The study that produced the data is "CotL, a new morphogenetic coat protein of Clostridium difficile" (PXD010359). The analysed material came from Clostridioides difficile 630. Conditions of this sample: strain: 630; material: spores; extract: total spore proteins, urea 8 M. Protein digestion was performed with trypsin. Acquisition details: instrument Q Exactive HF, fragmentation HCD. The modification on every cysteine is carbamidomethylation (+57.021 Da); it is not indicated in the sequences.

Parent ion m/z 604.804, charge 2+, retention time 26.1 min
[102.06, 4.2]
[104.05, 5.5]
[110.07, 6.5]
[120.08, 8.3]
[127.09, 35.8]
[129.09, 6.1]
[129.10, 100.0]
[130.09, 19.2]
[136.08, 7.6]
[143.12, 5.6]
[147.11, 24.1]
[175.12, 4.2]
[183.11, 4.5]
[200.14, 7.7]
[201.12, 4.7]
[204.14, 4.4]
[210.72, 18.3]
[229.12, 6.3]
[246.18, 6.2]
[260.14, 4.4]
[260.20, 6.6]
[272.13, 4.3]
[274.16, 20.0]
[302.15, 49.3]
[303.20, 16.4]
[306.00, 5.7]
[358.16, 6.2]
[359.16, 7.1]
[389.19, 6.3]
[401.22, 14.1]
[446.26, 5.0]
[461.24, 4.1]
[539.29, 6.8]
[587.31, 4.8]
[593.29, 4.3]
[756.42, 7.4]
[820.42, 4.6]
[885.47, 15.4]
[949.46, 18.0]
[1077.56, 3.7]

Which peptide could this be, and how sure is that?
MKENIM(+15.99)GELK (0.99)

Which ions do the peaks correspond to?
102.06: E immonium; 104.05: M immonium; 129.10: y1-H2O; 130.09: y1-NH3; 147.11: y1; 260.14: b2; 260.20: y2; 389.19: b3; 446.26: y4; 539.29: y9++; 593.29: y5; 756.42: y7-CH4SO; 820.42: y7; 885.47: y8-CH4SO; 949.46: y8; 1077.56: y9

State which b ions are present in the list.
b2 and b3.